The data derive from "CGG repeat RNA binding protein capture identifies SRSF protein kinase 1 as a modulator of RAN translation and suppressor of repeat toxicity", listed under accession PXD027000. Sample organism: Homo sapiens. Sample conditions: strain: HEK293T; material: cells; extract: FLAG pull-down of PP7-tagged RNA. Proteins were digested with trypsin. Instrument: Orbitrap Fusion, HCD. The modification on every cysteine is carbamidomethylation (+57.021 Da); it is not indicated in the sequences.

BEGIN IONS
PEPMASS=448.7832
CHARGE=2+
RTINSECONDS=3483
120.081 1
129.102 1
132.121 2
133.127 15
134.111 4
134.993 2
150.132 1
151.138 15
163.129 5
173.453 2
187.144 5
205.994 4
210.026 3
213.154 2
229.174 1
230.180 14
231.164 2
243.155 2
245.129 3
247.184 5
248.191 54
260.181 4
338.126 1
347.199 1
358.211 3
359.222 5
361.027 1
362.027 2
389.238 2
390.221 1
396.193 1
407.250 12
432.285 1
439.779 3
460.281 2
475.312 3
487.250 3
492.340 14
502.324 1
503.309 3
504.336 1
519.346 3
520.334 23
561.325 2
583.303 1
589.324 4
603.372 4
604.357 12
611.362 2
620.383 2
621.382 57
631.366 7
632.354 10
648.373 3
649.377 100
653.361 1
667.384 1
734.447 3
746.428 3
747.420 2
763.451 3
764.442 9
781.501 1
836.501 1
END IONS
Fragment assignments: 649.377: b5+ | 621.382: a5+ | 248.191: y2+ | 520.334: b4+ | 133.127: y1-H2O+ | 151.138: y1+ | 492.340: a4+ | 230.180: y2-H2O+ | 407.250: b3+ | 632.354: b5-NH3+ | 631.366: b5-H2O+ | 359.222: y3-H2O+ | 260.181: b2+ | 134.111: y1-NH3+ | 439.779: prec-H2O++ | 503.309: b4-NH3+ | 746.428: b6+ | 358.211: internal PFL | 245.129: internal PF | 231.164: y2-NH3+ | 389.238: b3-H2O+ | 243.155: b2-NH3+ | 390.221: b3-NH3+ | 120.081: immonium F | 502.324: b4-H2O+
Match: R(+6.02)PFLEPK(+4.03)
Assignment confidence: 0.99
PTMs: a heavy SILAC label on R1 and a SILAC label on K7; Chemical formula: C36[13C]6H63[2H]4N11O10; Share of listed intensity explained: 77%; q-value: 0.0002; Source protein: General transcription factor II-I (GTF2I, P78347); Residues: 186-192